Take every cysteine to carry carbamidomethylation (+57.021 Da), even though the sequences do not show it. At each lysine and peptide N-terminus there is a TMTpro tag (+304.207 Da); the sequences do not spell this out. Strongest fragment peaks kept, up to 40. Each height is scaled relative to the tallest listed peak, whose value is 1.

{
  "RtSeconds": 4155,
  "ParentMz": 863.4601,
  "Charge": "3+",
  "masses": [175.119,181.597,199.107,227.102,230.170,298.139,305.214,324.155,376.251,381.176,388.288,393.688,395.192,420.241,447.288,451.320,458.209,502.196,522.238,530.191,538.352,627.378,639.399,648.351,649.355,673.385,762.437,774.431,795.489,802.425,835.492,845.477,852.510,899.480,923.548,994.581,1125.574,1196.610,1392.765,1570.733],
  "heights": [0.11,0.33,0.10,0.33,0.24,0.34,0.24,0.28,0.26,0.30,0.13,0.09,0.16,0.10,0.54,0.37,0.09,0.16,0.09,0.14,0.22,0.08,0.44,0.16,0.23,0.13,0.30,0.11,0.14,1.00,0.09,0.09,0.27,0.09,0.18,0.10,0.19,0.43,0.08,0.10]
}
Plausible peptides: {"AAPT[Formyl]EPPEAPEATAAGGVTSK": 0.85}
Modified residues: formylation on T4
Molecular formula: C100[13C]14H184N24[15N]4O39
Monoisotopic mass: 2587.3627 Da
Explained intensity: 68%
Cleavages seen: 14 of 20
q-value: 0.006
Protein match: Triokinase/FMN cyclase (Tkfc, Q8VC30)
Species: Mus musculus
Neutral mass: 2587.358 Da
Stretches of unproven order: P3-T4, P7-E8, P10-T13, G17-V18
Marked peaks: b5 (802.425); b2 (447.288); y3 (639.399); b9 (1196.610); y1 (451.320); int APT[Formyl] (298.139); int PT[Formyl] (227.102); int EPP (324.155); y6 (852.510); b1 (376.251); tag ion (305.214); y2 (538.352); b8 (1125.574); y7 (923.548); int PPEA (395.192); y5 (795.489); b4 (673.385); a5 (774.431); int PT[Formyl]-28 (199.107); y8 (994.581); b6 (899.480); y12 (1392.765)

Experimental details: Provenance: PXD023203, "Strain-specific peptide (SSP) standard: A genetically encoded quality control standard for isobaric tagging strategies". The sample comes from Mus musculus. Recorded for this sample: material: liver; mixed channels: liver from 8 mouse strains (129S1/SvImJ, A/J, C57BL/6J, CAST/EiJ, NOD/ShiLtJ, NZO/HlLtJ, PWK/PhJ, WSB/EiJ). Proteins were digested with trypsin. Acquisition: HCD on Orbitrap Eclipse.